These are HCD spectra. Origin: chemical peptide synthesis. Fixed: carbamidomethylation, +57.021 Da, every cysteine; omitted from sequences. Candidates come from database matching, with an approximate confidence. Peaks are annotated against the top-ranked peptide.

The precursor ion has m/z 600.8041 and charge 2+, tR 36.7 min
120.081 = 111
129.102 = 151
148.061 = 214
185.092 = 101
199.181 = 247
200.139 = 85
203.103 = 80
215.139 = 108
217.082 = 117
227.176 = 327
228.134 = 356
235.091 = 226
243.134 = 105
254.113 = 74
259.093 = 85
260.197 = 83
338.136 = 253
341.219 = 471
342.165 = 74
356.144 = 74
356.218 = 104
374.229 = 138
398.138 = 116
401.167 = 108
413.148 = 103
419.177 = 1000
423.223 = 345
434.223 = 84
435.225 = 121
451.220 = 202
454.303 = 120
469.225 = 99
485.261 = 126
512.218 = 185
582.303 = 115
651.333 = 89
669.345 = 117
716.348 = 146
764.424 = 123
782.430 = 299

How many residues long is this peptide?
Its length is 11 residues.

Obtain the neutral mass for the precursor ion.
Mass (neutral) 1199.594 Da, computed as (m/z − 1.00728) × 2.

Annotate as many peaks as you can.
419.177	y4
227.176	b2
782.430	b7
338.136	internal EEP-H2O
199.181	a2
235.091	y2
148.061	y1
716.348	y7
485.261	b4
764.424	b7-H2O
669.345	b6
217.082	y2-H2O
215.139	internal LE-CO
401.167	y4-H2O
243.134	internal LE
356.218	b3
185.092	internal PS
651.333	b6-H2O
259.093	internal EE
356.144	internal EEP

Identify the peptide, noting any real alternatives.
- ILEEPSLPSSE (99%)

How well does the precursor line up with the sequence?
Calculated m/z 600.8034 implies an error of +1.2 ppm.

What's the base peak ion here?
The ion y4 gives the peak at m/z 419.177; it corresponds to the last 4 residues (PSSE), charge 1+.